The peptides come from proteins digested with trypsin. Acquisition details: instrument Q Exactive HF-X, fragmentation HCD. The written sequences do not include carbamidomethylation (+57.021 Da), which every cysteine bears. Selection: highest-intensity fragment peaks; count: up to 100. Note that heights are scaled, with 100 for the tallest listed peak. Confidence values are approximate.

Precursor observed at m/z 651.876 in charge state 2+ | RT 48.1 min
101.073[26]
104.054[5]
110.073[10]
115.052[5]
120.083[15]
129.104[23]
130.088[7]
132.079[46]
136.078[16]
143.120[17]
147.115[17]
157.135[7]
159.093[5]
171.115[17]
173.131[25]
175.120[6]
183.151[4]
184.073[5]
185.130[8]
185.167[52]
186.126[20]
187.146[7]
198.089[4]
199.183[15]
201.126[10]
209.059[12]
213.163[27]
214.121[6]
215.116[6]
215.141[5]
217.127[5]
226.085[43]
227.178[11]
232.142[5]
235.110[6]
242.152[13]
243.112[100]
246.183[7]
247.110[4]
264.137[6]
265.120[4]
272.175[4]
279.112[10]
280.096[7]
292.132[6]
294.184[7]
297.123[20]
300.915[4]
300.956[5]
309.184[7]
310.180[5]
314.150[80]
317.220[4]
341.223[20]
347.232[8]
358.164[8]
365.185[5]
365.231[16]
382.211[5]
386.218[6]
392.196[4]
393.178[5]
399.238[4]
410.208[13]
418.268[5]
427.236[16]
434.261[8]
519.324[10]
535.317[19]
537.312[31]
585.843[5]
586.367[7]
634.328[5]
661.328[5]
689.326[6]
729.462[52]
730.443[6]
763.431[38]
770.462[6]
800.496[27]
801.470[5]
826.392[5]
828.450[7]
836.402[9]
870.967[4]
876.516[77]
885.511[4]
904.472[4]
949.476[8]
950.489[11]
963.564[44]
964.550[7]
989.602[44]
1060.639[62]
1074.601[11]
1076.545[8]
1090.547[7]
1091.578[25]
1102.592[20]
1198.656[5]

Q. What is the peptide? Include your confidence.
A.
#1 NQAILLDTSSLK (confidence 99%)

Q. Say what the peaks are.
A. {"243.11": "b2", "314.15": "b3", "876.52": "y8", "1060.64": "y10", "989.60": "y9", "226.09": "b2-NH3", "763.43": "y7", "101.07": "immonium Q", "129.10": "y1-H2O", "297.12": "b3-NH3", "535.32": "y5", "147.12": "y1", "427.24": "b4", "410.21": "b4-NH3", "347.23": "y3", "130.09": "y1-NH3", "215.12": "a2", "585.84": "y11-H2O++", "399.24": "a4"}

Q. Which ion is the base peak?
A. Peak m/z 243.112 -> b2: the first 2 residues (NQ), charge 1+.

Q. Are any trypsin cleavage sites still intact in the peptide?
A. No missed cleavages.

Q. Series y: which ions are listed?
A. y1, y3, y5, y7, y8, y9 and y10.